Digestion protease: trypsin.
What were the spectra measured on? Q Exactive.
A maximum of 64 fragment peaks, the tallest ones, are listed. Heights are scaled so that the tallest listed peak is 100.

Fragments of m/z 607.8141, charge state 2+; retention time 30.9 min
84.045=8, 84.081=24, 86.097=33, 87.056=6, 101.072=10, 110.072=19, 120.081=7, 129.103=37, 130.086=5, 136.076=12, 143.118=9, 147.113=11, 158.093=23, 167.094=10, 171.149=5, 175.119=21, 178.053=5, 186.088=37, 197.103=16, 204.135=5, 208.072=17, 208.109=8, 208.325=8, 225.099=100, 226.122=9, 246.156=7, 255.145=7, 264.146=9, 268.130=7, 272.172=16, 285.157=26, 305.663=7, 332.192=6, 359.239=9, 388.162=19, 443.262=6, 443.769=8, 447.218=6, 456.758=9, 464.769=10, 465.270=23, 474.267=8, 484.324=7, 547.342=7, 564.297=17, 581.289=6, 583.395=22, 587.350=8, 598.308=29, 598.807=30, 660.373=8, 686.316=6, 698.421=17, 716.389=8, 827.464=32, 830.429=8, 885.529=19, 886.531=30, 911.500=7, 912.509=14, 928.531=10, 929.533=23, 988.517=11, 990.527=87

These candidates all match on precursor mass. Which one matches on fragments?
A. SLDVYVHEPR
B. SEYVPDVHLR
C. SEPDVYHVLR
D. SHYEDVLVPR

Selected: D, SHYEDVLVPR.

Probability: 0.99
Peaks accounted for: {"Imm-E-H2O": 84.045, "Imm-L/I": 86.097, "Imm-H": 110.072, "Imm-Y": 136.076, "y1-NH3": 158.093, "y1": 175.119, "a2": 197.103, "b2": 225.099, "y2-NH3": 255.145, "y2": 272.172, "b3": 388.162, "y4": 484.324, "y9²⁺": 564.297, "y5": 583.395, "parent-H2O²⁺": 598.807, "y6": 698.421, "y7": 827.464, "y8": 990.527}